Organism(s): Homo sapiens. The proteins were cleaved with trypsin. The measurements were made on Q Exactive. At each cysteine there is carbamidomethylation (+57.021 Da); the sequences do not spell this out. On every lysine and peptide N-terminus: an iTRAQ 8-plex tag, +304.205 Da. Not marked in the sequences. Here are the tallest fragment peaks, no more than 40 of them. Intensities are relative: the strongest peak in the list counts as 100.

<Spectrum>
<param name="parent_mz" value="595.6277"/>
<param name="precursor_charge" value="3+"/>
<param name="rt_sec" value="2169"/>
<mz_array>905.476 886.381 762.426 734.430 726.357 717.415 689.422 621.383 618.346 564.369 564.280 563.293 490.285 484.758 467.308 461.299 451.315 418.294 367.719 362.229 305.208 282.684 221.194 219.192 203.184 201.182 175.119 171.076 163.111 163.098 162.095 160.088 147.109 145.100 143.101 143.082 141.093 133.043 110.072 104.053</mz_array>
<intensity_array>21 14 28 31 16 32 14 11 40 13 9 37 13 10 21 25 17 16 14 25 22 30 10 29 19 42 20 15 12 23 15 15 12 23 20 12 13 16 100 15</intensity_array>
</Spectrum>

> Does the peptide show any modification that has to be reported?
Modifications to report: none.

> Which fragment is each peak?
175.119 -> y1, 160.088 -> y3^2+, 563.293 -> y5, 726.357 -> y6, 886.381 -> y7, 362.229 -> b1, 461.299 -> b2, 762.426 -> b5, 734.430 -> a5, 110.072 -> imm(H), 133.043 -> imm(C(cam)), 305.208 -> cleaved tag

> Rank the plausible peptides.
GVVSDHCYPFSGR
ID confidence: 99%